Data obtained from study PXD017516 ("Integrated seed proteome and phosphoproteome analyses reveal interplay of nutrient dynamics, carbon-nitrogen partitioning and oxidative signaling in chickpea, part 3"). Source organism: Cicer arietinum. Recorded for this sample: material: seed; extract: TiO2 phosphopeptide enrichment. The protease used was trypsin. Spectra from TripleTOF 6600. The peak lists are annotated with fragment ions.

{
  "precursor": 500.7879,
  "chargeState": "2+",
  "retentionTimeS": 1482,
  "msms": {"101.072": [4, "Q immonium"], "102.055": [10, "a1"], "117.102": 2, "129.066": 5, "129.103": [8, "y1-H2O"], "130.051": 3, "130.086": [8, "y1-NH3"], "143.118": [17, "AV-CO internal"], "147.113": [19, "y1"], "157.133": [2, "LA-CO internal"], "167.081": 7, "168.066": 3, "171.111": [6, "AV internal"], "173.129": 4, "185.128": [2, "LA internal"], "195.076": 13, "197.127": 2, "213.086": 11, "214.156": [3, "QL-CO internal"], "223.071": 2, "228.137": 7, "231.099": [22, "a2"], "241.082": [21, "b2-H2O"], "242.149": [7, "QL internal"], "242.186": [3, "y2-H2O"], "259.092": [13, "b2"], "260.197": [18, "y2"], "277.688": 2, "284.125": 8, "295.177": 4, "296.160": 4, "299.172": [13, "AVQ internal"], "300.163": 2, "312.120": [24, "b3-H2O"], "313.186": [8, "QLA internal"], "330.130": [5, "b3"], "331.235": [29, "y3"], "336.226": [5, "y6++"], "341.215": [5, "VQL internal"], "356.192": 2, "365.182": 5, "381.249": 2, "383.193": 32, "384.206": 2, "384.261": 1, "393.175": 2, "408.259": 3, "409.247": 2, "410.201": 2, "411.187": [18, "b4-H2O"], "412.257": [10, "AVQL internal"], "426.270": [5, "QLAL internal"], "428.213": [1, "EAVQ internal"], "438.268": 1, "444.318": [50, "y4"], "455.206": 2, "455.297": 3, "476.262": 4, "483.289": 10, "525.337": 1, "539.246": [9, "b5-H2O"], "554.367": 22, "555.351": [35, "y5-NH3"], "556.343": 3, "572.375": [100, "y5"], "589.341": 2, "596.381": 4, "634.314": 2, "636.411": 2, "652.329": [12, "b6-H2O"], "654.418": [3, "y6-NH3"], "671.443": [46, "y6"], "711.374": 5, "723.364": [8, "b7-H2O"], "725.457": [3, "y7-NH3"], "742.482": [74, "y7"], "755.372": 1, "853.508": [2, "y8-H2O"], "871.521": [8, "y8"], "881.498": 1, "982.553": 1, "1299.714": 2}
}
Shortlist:
#1 EEAVQLALK | high
Modifications: none; Chemical formula: C44H77N11O15; Monoisotopic mass: 999.5601 Da; Intensity explained: 76%; Cleavages seen: 8 of 8; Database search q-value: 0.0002; Order not shown by the fragments: none